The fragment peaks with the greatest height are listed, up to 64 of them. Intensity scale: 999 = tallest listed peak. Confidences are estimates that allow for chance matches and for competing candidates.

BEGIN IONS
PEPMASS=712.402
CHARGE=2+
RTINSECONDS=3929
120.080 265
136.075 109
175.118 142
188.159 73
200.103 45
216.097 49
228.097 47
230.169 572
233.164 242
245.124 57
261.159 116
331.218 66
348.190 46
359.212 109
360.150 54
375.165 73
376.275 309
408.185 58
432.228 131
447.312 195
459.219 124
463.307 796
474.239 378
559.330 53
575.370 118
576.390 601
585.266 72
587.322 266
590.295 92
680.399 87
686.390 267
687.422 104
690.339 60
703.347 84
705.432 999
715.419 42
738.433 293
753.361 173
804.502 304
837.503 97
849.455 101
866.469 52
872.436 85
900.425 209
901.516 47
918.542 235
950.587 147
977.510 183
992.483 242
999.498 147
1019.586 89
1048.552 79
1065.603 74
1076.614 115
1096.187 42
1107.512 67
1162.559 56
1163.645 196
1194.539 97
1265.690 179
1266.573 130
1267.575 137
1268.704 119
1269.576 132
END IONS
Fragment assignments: 120.080: F immonium; 216.097: TN internal; 230.169: tag ion; 233.164: a2; 261.159: b2; 348.190: b3; 360.150: SGTN internal; 376.275: y1; 463.307: y2; 576.390: y3; 687.422: y4-H2O; 705.432: y4; 804.502: y5; 901.516: y6-NH3; 918.542: y6; 1019.586: y7; 1076.614: y8; 1163.645: y9
Rank 1: IFSGTNVEISK[TMT6plex]
P(correct): 99%
Runners-up: n/a
PTMs: a TMT 6/10/11-plex tag on K11
Theoretical neutral mass: 1422.7921 Da
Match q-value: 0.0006
From protein: Platelet endothelial cell adhesion molecule (PECAM1, A0ABI7ZV61)
Precursor neutral mass: 1422.789 Da
Order not shown by the fragments: I1-F2

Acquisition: Biological source: Felis catus. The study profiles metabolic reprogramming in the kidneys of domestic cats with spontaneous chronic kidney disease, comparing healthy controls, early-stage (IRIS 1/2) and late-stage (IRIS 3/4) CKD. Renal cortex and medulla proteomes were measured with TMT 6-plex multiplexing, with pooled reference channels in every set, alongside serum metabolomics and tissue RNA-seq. Sample conditions: material: kidney cortex. Proteolytic enzyme: trypsin. Instrument: Orbitrap Fusion Lumos.